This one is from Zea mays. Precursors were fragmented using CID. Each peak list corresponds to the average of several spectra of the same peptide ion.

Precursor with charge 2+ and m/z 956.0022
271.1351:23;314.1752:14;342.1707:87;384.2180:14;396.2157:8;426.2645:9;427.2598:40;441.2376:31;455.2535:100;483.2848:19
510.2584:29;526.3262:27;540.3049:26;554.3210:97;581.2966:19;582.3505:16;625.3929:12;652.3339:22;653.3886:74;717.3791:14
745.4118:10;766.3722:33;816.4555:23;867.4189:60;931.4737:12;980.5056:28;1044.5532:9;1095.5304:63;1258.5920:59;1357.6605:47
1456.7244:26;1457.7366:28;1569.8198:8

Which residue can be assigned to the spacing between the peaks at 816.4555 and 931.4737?
It works out to 115.0182, which fits aspartate (D) (residue mass 115.0269).

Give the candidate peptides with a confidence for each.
{"GAAAAIVVYDITNAASFTR": "almost certain, 99%"}

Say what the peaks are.
271.1351 is b(4); 314.1752 is a(5); 342.1707 is b(5); 427.2598 is a(6); 455.2535 is b(6); 510.2584 is y(4); 526.3262 is a(7); 554.3210 is b(7); 581.2966 is y(5); 625.3929 is a(8); 652.3339 is y(6); 653.3886 is b(8); 766.3722 is y(7); 816.4555 is b(9); 867.4189 is y(8); 931.4737 is b(10); 980.5056 is y(9); 1044.5532 is b(11); 1095.5304 is y(10); 1258.5920 is y(11); 1357.6605 is y(12); 1456.7244 is y(13); 1457.7366 is y(13) iso1; 1569.8198 is y(14)